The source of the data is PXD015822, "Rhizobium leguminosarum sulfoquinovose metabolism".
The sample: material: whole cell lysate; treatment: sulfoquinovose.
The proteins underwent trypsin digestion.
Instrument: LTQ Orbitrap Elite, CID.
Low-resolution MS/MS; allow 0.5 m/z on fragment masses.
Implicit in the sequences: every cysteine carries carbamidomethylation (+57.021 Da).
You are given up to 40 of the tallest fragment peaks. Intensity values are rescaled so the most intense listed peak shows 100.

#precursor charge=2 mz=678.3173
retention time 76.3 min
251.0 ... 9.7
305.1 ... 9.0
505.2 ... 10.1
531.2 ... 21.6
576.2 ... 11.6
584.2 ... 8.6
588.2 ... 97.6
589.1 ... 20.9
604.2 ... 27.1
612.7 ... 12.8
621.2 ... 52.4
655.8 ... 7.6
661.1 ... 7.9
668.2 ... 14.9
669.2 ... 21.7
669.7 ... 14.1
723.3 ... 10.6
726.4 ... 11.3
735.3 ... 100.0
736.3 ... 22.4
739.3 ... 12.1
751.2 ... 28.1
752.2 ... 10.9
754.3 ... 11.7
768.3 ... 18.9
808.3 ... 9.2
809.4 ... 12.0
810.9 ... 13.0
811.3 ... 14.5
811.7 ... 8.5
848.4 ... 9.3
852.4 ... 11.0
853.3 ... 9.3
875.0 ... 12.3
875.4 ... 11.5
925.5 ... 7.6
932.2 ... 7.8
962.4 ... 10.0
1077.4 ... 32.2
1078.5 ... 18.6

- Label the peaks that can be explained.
  y3 +TGK 305.1; y5 +PE 531.2; y6 +G 588.2; y7 +F 735.3; y8 +L 848.4; y9 +N 962.4; y10 +D 1077.4; y11(2+) +F 612.7; b5 621.2; b6 +F 768.3; b5-NH3 604.2; b6-NH3 751.2; b7-NH3 808.3; a2 251.0; precursor-H2O(2+) 669.2; y6 13C 589.1; y7 13C 736.3; b6-NH3 13C 752.2; y10 13C 1078.5

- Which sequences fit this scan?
  MFDNLFGPETGK
Certainty: near certain, 99%

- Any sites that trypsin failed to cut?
  No.

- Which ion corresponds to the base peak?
  The signal at m/z 735.3 corresponds to y7, namely the last 7 residues (FGPETGK), charge 1+.

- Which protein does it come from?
  Methionine synthase (A4A59_05385, A0A154I7V9, Rhizobium leguminosarum), residues 1 to 12; number of other genes with the same peptide: 9.

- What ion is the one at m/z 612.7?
  Ion: y11(2+). m/z: 612.7. Corresponds to the last 11 residues (FDNLFGPETGK), charge 2+.